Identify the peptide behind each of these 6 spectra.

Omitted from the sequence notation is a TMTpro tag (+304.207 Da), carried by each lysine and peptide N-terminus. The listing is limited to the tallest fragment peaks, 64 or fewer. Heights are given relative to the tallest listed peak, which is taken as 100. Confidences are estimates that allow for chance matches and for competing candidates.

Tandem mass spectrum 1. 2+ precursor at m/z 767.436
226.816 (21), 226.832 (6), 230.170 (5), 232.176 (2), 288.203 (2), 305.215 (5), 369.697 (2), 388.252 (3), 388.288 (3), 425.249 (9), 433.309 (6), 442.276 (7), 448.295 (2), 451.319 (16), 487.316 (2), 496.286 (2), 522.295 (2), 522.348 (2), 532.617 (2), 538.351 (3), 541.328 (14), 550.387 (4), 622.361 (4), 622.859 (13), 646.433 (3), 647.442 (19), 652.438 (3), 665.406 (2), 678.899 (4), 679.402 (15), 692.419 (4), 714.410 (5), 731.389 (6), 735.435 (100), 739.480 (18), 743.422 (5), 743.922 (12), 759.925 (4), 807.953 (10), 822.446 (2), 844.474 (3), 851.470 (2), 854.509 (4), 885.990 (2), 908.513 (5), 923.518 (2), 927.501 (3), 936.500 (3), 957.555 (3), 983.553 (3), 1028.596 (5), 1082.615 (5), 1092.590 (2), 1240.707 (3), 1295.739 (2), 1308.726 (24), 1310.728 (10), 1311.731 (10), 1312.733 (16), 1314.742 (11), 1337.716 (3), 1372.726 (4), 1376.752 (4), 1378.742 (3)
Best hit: M(ox)VEDILAPGLR, good, 90%
Calculated monoisotopic mass: 1532.8557 Da
Matched intensity: 36%
Annotation:
y2: 288.203
y4: 442.276
y7: 739.480
y8: 854.509
y9: 983.553
y10: 1082.615
b7: 1092.590
y4-NH3: 425.249
y5-NH3: 496.286
b2-CH4SO: 487.316
b4-CH4SO: 731.389
b5-CH4SO: 844.474
b6-CH4SO: 957.555
b7-CH4SO: 1028.596
precursor-CH4SO++: 735.435
cleaved tag: 305.215

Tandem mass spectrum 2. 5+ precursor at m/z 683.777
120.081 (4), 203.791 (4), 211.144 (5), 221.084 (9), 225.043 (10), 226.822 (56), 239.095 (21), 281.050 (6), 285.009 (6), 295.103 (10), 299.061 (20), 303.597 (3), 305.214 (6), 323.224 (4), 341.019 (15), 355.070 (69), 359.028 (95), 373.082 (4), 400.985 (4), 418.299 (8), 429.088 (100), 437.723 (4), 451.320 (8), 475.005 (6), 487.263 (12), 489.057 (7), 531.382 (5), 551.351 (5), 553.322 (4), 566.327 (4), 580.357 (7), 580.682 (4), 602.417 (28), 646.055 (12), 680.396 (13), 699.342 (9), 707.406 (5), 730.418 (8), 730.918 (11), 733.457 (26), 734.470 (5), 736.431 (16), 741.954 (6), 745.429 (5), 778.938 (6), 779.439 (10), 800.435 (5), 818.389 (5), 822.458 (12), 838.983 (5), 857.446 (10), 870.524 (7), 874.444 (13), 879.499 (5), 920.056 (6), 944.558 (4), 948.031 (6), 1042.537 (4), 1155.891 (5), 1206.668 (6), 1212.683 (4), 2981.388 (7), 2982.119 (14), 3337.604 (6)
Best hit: ILAMLGDSVTTDHISPAGSIKPDSPAGR, good, 90%
Calculated monoisotopic mass: 3413.8474 Da
Matched intensity: 19%
Annotation:
y5: 487.263
y7: 699.342
y8++: 566.327
y12++: 730.418
y13++: 778.938
y14++: 822.458
b1: 418.299
b2: 531.382
b3: 602.417
b4: 733.457
b18++: 1042.537
cleaved tag: 305.214
y12++ 13C: 730.918
y13++ 13C: 779.439

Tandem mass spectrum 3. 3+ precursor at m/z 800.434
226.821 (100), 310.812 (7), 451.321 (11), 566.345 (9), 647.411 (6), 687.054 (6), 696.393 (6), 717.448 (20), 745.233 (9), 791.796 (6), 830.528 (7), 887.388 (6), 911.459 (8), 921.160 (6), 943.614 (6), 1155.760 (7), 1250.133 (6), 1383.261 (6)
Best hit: DIIAILGMDELSEEDK, good, 90%
Calculated monoisotopic mass: 2398.2798 Da
Matched intensity: 26%
Annotation:
y1: 451.321
y2: 566.345
y5: 911.459
b4: 717.448
b5: 830.528
b6: 943.614

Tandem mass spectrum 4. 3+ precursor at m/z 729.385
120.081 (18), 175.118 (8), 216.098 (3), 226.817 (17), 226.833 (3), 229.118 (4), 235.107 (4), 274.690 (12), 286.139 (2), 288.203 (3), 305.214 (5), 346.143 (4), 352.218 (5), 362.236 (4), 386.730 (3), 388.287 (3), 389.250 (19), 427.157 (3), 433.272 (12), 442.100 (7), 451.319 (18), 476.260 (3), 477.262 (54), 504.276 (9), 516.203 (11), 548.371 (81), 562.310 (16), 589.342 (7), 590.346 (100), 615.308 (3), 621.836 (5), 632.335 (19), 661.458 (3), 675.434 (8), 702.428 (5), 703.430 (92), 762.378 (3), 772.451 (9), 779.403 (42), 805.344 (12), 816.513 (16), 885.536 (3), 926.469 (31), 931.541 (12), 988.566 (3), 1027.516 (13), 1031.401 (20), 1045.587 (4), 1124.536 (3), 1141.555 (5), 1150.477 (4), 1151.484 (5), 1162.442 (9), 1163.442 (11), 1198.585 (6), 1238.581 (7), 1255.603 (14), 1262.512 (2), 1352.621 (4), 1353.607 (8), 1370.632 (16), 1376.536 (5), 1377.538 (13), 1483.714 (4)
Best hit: GDIIIDGGNTFFQDTIR, firm, 99%
Calculated monoisotopic mass: 2185.1340 Da
Matched intensity: 63%
Annotation:
y1: 175.118
y2: 288.203
y3: 389.250
y4: 504.276
y5: 632.335
y6: 779.403
y7: 926.469
y8: 1027.516
y9: 1141.555
y10: 1198.585
y11: 1255.603
y12: 1370.632
y13: 1483.714
b1: 362.236
b2: 477.262
b3: 590.346
b4: 703.430
b5: 816.513
b6: 931.541
b7: 988.566
b8: 1045.587
y5-NH3: 615.308
y6-NH3: 762.378
y9-NH3: 1124.536
y11-NH3: 1238.581
y12-H2O: 1352.621
y12-NH3: 1353.607
a4: 675.434
internal-NT: 216.098
internal-DI: 229.118
internal-IDG: 286.139
immonium F: 120.081
cleaved tag: 305.214

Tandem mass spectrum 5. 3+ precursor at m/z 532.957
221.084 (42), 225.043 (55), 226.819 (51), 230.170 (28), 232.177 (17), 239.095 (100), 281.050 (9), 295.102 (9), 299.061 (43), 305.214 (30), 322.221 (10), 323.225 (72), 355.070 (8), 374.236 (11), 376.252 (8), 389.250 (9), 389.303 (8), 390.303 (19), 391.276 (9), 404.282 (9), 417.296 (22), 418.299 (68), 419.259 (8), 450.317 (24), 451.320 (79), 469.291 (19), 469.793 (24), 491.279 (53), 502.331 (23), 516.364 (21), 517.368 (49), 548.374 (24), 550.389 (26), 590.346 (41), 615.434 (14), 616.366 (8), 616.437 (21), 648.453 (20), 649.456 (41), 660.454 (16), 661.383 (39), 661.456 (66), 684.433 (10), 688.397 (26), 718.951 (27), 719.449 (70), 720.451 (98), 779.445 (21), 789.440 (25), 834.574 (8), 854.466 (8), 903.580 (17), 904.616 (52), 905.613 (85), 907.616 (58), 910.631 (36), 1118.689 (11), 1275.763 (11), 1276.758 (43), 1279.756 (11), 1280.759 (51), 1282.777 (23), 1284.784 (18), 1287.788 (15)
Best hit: ADVAM(ox)TGEITLR, good, 90%
Calculated monoisotopic mass: 1595.8513 Da
Matched intensity: 13%
Annotation:
y3: 389.250
y4: 502.331
y6: 688.397
y7: 789.440
b1: 376.252
b2: 491.279
b3: 590.346
b4: 661.383
cleaved tag: 305.214

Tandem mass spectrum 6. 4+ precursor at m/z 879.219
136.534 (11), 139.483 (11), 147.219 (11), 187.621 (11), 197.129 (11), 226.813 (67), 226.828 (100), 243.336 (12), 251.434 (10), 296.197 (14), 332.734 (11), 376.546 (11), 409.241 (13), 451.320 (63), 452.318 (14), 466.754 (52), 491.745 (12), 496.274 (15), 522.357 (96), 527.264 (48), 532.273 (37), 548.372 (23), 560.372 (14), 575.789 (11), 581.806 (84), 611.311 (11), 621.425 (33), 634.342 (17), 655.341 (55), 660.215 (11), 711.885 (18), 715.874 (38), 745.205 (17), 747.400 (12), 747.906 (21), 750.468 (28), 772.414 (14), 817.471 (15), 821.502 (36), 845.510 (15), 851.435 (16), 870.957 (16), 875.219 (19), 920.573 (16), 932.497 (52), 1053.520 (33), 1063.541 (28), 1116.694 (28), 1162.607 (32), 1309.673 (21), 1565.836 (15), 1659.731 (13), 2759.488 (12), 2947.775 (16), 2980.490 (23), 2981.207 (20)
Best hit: AALEGADMVFIAAGM(ox)GGGTGTGAAPVVAEVAK, good, 90%
Calculated monoisotopic mass: 3512.8504 Da
Matched intensity: 34%
Annotation:
y1: 451.320
y2: 522.357
y3: 621.425
y4: 750.468
y5: 821.502
y6: 920.573
y8: 1116.694
b3: 560.372
b6: 817.471
b7: 932.497
b8: 1063.541
b9: 1162.607
b10: 1309.673
internal-PVV: 296.197
internal-PVVAE: 496.274

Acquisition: The protease used was trypsin. MS used: Orbitrap Fusion Lumos.